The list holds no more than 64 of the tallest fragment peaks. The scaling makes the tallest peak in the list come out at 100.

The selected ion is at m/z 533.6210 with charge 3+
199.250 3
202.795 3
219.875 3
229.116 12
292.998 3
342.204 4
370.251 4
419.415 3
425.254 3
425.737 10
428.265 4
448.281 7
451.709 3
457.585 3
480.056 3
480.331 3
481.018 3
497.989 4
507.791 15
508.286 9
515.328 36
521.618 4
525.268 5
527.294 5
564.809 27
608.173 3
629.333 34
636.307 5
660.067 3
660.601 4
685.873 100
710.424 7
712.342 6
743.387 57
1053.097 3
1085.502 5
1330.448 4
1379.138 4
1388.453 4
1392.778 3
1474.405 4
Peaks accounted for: 507.791 y9++, 564.809 y10++ +N, 629.333 y11++ +E, 685.873 y12++ +I, 457.585 y12+++, 743.387 y13++ +D, 229.116 b2 +ID, 342.204 b3 +I
Peptide matches:
- IDIENPNRVAQTTK | 90%
Chemical formula: C67H115N21O24
Calculated mass: 1597.8424 Da
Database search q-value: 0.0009
Protein match: 28 kDa heat- and acid-stable phosphoprotein (PDAP1, Q13442)
Species: Homo sapiens

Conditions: The origin of the sample is Homo sapiens. The sample: material: peripheral blood mononuclear cells; clinical group: acute myeloid leukemia; extract: HLA-bound peptides (immunoprecipitation). Digestion: none; peptides measured without protease treatment. The experiment used CID for fragmentation.